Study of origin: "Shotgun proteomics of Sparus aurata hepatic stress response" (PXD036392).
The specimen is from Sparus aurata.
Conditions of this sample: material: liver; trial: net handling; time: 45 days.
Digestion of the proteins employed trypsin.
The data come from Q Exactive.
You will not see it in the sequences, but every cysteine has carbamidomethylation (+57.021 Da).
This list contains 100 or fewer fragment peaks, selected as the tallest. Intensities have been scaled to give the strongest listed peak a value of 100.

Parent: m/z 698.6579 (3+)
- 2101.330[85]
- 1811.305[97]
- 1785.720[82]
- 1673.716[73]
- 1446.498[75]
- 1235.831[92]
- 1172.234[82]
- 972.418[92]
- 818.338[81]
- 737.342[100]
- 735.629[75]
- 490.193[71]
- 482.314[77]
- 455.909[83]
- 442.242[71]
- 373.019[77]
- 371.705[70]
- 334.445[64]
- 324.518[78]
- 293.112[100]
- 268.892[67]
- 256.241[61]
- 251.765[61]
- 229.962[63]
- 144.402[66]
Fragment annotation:
y8: 972.418
y13^2: 737.342
y7-17: 818.338
b4-18: 490.193
Proposed sequence: QSYELPGVTFHQGDLCDK
Probability correct: 60%
Runners-up: n/a
Observed mass: 2092.952 Da